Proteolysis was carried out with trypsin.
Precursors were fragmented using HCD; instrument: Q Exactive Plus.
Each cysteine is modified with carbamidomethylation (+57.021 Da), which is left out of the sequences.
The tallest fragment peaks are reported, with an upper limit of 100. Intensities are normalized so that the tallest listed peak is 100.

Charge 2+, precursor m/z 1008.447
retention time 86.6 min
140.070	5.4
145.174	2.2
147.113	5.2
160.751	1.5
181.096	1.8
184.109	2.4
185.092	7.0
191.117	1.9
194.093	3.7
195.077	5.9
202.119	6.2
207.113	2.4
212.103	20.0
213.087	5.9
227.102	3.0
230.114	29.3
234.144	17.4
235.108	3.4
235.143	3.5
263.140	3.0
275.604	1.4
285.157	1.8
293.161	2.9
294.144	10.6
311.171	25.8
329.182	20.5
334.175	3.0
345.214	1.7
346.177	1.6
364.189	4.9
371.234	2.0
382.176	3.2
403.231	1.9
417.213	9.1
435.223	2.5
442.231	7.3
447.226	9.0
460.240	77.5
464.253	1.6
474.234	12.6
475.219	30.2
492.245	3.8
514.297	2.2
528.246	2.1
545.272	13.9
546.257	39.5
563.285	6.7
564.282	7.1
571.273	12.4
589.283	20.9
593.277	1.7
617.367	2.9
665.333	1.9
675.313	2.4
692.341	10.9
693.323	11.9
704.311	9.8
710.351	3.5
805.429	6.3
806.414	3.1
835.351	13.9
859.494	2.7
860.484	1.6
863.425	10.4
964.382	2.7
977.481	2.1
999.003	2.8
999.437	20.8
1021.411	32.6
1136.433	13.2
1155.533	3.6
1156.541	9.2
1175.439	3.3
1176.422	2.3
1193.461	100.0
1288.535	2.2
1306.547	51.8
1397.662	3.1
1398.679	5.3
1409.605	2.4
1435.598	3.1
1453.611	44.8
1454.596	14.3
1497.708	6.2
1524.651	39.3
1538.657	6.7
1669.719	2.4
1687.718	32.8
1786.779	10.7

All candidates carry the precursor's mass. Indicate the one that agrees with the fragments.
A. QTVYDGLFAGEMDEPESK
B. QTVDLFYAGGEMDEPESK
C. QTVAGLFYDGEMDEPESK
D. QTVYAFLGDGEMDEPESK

The answer is D, QTVYAFLGDGEMDEPESK. How many b and y ions match? 15 for A, 12 for B, 13 for C and 19 for D.

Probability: 99%
Ions assigned:
y1 147.11
y2 234.14
y4 460.24
y5 589.28
y6 704.31
y7 835.35
y9 1021.41
y10 1136.43
y11 1193.46
y12 1306.55
y13 1453.61
y14 1524.65
y15 1687.72
y16 1786.78
b2 230.11
b3 329.18
b4 492.25
b5 563.29
b6 710.35
y4-H2O 442.23
y5-H2O 571.27
y12-H2O 1288.54
y13-H2O 1435.60
y15-H2O 1669.72
b2-H2O 212.10
b2-NH3 213.09
b3-H2O 311.17
b4-H2O 474.23
b4-NH3 475.22
b5-H2O 545.27
b5-NH3 546.26
b6-H2O 692.34
b6-NH3 693.32
b7-H2O 805.43
b7-NH3 806.41
b8-NH3 863.43
b9-H2O 977.48
b13-H2O 1409.61
b14-H2O 1538.66
a2 202.12
a4 464.25
precursor-H2O^2+ 999.44
YA-CO internal 207.11
EP internal 227.10
YA internal 235.11
VY-CO internal 235.14
VY internal 263.14
VYA internal 334.18
TVY-H2O internal 346.18
TVY internal 364.19
YAF internal 382.18
TVYA internal 435.22